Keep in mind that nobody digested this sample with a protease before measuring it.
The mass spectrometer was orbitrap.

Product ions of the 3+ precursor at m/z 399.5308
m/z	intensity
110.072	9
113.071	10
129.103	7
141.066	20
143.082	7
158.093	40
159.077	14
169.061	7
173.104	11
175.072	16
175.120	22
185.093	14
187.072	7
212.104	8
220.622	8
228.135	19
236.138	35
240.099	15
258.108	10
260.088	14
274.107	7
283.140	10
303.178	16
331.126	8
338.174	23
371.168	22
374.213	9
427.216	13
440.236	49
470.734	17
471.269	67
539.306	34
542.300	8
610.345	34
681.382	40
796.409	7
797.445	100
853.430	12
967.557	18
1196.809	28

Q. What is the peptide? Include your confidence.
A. NAASGDAAVHQR - 99%

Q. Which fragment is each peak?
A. [(110.07, "Imm-H"), (158.09, "a2"), (169.06, "b2-NH3"), (175.12, "y1"), (220.62, "y3 2+"), (240.10, "b3-NH3"), (258.11, "int. DAA"), (260.09, "int. SGD"), (303.18, "y2"), (331.13, "int. ASGD"), (427.22, "y8 2+"), (440.24, "y3"), (470.73, "y9 2+"), (539.31, "y4"), (610.35, "y5"), (681.38, "y6"), (796.41, "y7"), (853.43, "y8")]

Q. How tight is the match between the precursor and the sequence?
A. The error is +1.0 ppm relative to the theoretical m/z of 399.5304.

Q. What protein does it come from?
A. Regulation of nuclear pre-mRNA domain-containing protein 1A (RPRD1A, Q96P16), residues 175 to 186.

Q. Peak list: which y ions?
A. y1, y2, y3, y4, y5, y6, y7, y8 and y9.

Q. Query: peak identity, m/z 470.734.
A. What appears at m/z 470.734 is y9 2+, namely the last 9 residues (SGDAAVHQR), charge 2+.